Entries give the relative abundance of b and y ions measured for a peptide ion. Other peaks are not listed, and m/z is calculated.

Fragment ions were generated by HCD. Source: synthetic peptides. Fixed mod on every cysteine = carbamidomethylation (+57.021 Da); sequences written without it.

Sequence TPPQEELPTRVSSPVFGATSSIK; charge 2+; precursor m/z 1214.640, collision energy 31
147.113;42.5 "y1+"
199.108;79.0 "b2+"
260.197;31.1 "y2+"
347.229;56.2 "y3+"
424.219;24.2 "b4+"
434.261;88.2 "y4+"
535.309;59.4 "y5+"
553.262;26.7 "b5+"
606.346;30.8 "y6+"
663.367;83.5 "y7+"
682.304;44.9 "b6+"
795.388;65.4 "b7+"
810.436;100.0 "y8+"
873.991;10.9 "y17++"
883.460;18.1 "b16++"
947.489;10.3 "b18++"
1006.557;49.3 "y10+"
1093.589;26.1 "y11+"
1115.589;17.9 "y21++"
1141.587;11.9 "b22++"
1164.116;20.7 "y22++"
1180.621;22.4 "y12+"
1422.722;30.9 "b13+"
1618.844;36.0 "b15+"
1633.891;34.4 "y16+"

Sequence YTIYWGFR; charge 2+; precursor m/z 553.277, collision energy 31
175.119;7.5 "y1+"
265.118;31.8 "b2+"
283.148;0.3 "y4++"
322.187;2.2 "y2+"
364.679;1.6 "y5++"
378.202;3.8 "b3+"
379.209;23.4 "y3+"
421.221;2.2 "y6++"
471.745;0.2 "y7++"
541.266;0.5 "b4+"
565.288;54.6 "y4+"
727.345;0.5 "b5+"
728.352;100.0 "y5+"
841.436;87.1 "y6+"
942.483;28.5 "y7+"

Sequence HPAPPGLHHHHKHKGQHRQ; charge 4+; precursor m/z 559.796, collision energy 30
147.076;15.3 "y1+"
235.119;26.3 "b2+"
306.156;5.4 "b3+"
377.209;8.2 "y6++"
404.217;8.7 "b8++"
445.739;11.0 "y7++"
472.746;4.9 "b9++"
477.252;9.8 "y11+++"
509.786;5.7 "y8++"
522.938;4.7 "y12+++"
578.316;11.0 "y9++"
611.991;22.7 "y15+++"
625.316;25.1 "y5+"
644.342;100.0 "y16+++"
645.335;36.1 "b17+++"
646.845;23.9 "y10++"
668.021;9.7 "y17+++"
700.372;12.9 "y18+++"
715.375;11.1 "y11++"
753.411;10.9 "y6+"
783.904;8.2 "y12++"
890.470;11.6 "y7+"
917.483;27.0 "y15++"
966.010;12.0 "y16++"

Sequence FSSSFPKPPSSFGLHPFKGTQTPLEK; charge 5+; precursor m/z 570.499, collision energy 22
147.113;4.7 "y1+"
235.108;63.8 "b2+"
409.172;1.6 "b4+"
415.899;1.6 "y11+++"
439.724;1.7 "b8++"
461.586;4.8 "y12+++"
486.292;2.4 "y4+"
518.288;32.0 "y14+++"
535.268;4.9 "b15+++"
556.240;6.8 "b5+"
567.310;100.0 "y15+++"
574.819;12.9 "y10++"
587.340;2.5 "y5+"
596.321;3.7 "y16+++"
623.346;23.5 "y11++"
625.332;3.0 "y17+++"
657.683;14.5 "y18+++"
690.034;51.8 "y19+++"
691.875;4.0 "y12++"
733.869;8.8 "b14++"
765.083;10.3 "y21+++"
776.928;3.3 "y14++"
781.388;2.6 "b7+"
814.106;4.0 "y22+++"
843.116;3.1 "y23+++"
1034.547;2.0 "y19++"

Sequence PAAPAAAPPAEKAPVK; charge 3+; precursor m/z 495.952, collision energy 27
147.113;4.5 "y1+"
169.097;21.7 "b2+"
240.134;34.3 "b3+"
246.181;0.4 "y2+"
271.687;0.4 "y5++"
336.208;0.4 "y6++"
337.187;2.8 "b4+"
343.234;2.8 "y3+"
371.727;0.2 "y7++"
408.224;7.6 "b5+"
414.271;2.5 "y4+"
420.253;7.1 "y8++"
468.779;100.0 "y9++"
479.261;26.1 "b6+"
504.298;5.0 "y10++"
539.816;2.9 "y11++"
542.366;2.0 "y5+"
550.298;46.2 "b7+"
572.311;0.8 "b13++"
575.335;3.3 "y12++"
623.861;30.4 "y13++"
647.351;0.6 "b8+"
659.380;10.6 "y14++"
670.372;0.8 "b15++"
671.409;2.4 "y6+"
694.898;4.2 "y15++"
742.446;3.9 "y7+"
839.499;28.5 "y8+"
936.551;17.7 "y9+"
1007.588;1.6 "y10+"
1078.625;1.0 "y11+"
1149.663;0.3 "y12+"

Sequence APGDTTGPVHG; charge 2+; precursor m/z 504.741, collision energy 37
169.097;13.9 "b2+"
213.098;100.0 "y2+"
226.119;3.5 "b3+"
312.167;3.1 "y3+"
341.146;5.6 "b4+"
409.219;16.2 "y4+"
442.193;1.6 "b5+"
466.241;28.2 "y5+"
469.222;21.9 "y10++"
567.289;18.1 "y6+"
600.262;3.5 "b7+"
668.336;19.4 "y7+"
783.363;12.0 "y8+"
796.384;2.8 "b9+"
840.385;43.8 "y9+"
937.437;3.2 "y10+"

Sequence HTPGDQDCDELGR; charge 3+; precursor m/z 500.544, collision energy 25
175.119;6.0 "y1+"
232.140;48.3 "y2+"
239.114;34.0 "b2+"
254.611;6.9 "b5++"
295.151;1.9 "y5++"
318.640;11.7 "b6++"
345.224;46.4 "y3+"
375.166;26.9 "y6++"
376.154;20.2 "b7++"
393.188;25.6 "b4+"
432.679;10.4 "y7++"
474.267;47.0 "y4+"
496.709;1.5 "y8++"
508.215;54.4 "b5+"
513.683;1.7 "b9++"
589.294;100.0 "y5+"
631.259;4.5 "y11++"
636.274;24.5 "b6+"
749.325;62.5 "y6+"
751.301;34.3 "b7+"
864.352;38.3 "y7+"
911.331;5.4 "b8+"
1026.358;6.0 "b9+"
1155.401;5.7 "b10+"

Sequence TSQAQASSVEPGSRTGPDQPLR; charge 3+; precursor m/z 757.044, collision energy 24
189.087;13.1 "b2+"
317.146;15.7 "b3+"
388.183;27.4 "b4+"
513.314;9.2 "y4+"
516.241;11.9 "b5+"
587.278;16.1 "b6+"
640.839;50.7 "y12++"
705.360;32.6 "y13++"
754.894;14.3 "y14++"
798.410;42.3 "y15++"
841.926;100.0 "y16++"
877.445;97.3 "y17++"
941.474;56.0 "y18++"
976.993;70.7 "y19++"
1041.022;11.3 "y20++"

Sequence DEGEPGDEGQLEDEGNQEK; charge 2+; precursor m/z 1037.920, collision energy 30
147.113;14.8 "y1+"
245.077;19.5 "b2+"
276.155;13.8 "y2+"
404.214;9.2 "y3+"
431.141;15.8 "b4+"
518.257;11.1 "y4+"
575.278;49.4 "y5+"
704.321;49.5 "y6+"
819.348;75.0 "y7+"
822.853;100.0 "y15++"
948.391;68.4 "y8+"
1061.475;52.3 "y9+"
1246.555;49.3 "y11+"
1375.597;20.1 "y12+"

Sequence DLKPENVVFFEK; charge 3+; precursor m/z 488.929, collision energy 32
147.113;20.3 "y1+"
229.118;10.9 "b2+"
276.155;32.3 "y2+"
285.650;4.9 "y4++"
335.184;2.2 "y5++"
349.179;6.2 "b6++"
357.213;4.3 "b3+"
384.718;3.3 "y6++"
398.714;1.3 "b7++"
423.224;40.8 "y3+"
554.787;2.5 "y9++"
570.292;100.0 "y4+"
583.309;13.1 "b5+"
618.835;10.9 "y10++"
669.361;58.2 "y5+"
697.352;55.5 "b6+"
768.429;7.8 "y6+"
796.420;31.2 "b7+"
882.472;1.6 "y7+"
895.488;2.0 "b8+"
1011.515;1.9 "y8+"
1108.567;3.7 "y9+"

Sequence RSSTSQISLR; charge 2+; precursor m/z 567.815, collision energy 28
175.119;100.0 "y1+"
288.203;7.9 "y2+"
380.701;7.3 "b7++"
424.217;16.3 "b8++"
432.220;6.0 "b4+"
519.252;8.2 "b5+"
647.311;22.6 "b6+"
703.410;6.8 "y6+"
760.395;36.1 "b7+"
804.457;6.7 "y7+"
847.427;30.9 "b8+"
891.489;12.5 "y8+"
960.511;65.8 "b9+"
978.521;50.9 "y9+"

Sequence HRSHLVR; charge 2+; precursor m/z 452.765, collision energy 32
175.119;100.0 "y1+"
259.633;3.9 "b4++"
274.187;3.1 "y2+"
294.167;4.7 "b2+"
316.175;24.0 "b5++"
365.709;14.9 "b6++"
384.235;9.4 "y6++"
518.258;16.1 "b4+"
524.330;10.5 "y4+"
611.362;49.3 "y5+"
631.342;21.4 "b5+"
730.411;26.9 "b6+"

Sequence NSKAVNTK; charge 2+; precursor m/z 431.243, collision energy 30
147.113;29.1 "y1+"
202.082;16.9 "b2+"
248.160;19.3 "y2+"
330.177;2.7 "b3+"
330.706;25.4 "y6++"
362.203;22.0 "y3+"
374.222;58.1 "y7++"
401.214;9.8 "b4+"
461.272;30.8 "y4+"
500.283;8.1 "b5+"
532.309;100.0 "y5+"
614.326;4.8 "b6+"
660.404;44.8 "y6+"
715.373;2.4 "b7+"
747.436;27.9 "y7+"